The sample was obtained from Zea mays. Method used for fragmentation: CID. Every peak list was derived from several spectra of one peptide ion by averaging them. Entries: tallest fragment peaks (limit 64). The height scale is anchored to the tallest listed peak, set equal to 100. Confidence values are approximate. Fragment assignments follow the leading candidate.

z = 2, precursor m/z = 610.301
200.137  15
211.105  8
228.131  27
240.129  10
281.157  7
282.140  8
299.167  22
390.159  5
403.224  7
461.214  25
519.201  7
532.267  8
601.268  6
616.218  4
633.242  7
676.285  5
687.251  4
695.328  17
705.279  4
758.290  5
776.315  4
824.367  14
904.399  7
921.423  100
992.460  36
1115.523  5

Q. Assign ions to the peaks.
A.
y4: 403.224
y5: 532.267
y6: 695.328
y7: 824.367
y8: 921.423
y8^2: 461.214
y9: 992.460
b2: 228.131
b3: 299.167
y8-NH3: 904.399
b2-NH3: 211.105
b3-H2O: 281.157
b3-NH3: 282.140
a2: 200.137
int. PEY: 390.159
int. PEYE: 519.201
int. PEYEN: 633.242

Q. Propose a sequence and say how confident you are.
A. NLAPEYENAAK
Estimated probability: 99%
Next best: none